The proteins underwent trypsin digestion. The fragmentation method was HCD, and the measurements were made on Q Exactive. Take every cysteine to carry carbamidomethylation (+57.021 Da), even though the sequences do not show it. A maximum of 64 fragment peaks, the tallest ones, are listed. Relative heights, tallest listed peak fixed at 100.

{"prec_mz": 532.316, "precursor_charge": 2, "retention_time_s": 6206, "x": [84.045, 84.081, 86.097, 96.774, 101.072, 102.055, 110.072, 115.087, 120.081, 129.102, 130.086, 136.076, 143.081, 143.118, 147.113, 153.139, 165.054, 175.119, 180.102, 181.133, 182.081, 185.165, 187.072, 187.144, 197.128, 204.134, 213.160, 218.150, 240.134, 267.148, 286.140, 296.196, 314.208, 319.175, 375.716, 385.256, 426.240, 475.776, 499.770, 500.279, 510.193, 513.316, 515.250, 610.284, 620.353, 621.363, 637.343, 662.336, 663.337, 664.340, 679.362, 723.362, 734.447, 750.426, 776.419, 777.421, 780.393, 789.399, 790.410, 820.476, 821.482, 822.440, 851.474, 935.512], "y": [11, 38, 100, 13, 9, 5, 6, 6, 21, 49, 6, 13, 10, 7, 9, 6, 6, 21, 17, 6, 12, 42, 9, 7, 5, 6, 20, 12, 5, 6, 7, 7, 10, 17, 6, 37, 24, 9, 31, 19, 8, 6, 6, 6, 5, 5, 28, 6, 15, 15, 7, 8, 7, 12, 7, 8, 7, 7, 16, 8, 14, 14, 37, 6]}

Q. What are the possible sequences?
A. LVTLHDPIR 99%

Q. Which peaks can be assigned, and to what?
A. L/I immonium 86.097, a2 185.165, y3 385.256, y7 851.474, y5 637.343, y7(2+) 426.240, y1 175.119, b2 213.160, y4 500.279, y5(2+) 319.175, y6 750.426, b3 314.208, y8(2+) 475.776, b3-H2O 296.196, H immonium 110.072, y6(2+) 375.716

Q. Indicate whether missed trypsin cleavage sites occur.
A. None were missed.